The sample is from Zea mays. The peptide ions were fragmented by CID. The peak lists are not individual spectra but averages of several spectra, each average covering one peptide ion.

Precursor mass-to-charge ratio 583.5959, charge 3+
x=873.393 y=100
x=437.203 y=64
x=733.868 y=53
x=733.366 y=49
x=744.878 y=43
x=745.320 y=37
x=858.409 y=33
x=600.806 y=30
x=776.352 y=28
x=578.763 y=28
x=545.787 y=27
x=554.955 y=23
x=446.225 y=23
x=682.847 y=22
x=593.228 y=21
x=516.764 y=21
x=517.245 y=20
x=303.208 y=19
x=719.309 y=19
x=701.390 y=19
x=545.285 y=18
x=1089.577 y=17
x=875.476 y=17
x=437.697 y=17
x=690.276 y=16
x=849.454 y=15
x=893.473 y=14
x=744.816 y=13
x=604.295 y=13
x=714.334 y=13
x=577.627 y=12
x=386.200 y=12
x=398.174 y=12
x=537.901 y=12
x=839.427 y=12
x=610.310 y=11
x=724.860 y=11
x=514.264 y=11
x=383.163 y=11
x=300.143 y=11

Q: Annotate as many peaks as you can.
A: 303.208 is y2, 437.203 is y8^2+, 437.697 is y8^2+ 13C, 578.763 is y10^2+, 593.228 is b6, 604.295 is y5, 690.276 is b7, 719.309 is y6, 744.816 is y14^2+, 776.352 is y7, 873.393 is y8

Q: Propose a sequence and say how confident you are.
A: M[Oxidation]LGSGMPWPGDEGDKR (prob. 90%); MLGSGM[Oxidation]PWPGDEGDKR (prob. 10%)
These differ only in where the modification sits.

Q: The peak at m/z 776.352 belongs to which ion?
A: m/z 776.352 represents y7, namely the last 7 residues (GDEGDKR), charge 1+.

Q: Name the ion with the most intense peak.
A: The ion observed at m/z 873.393 is y8. It represents the last 8 residues (PGDEGDKR), charge 1+.

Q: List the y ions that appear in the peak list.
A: y2, y5, y6, y7, y8, y10 and y14.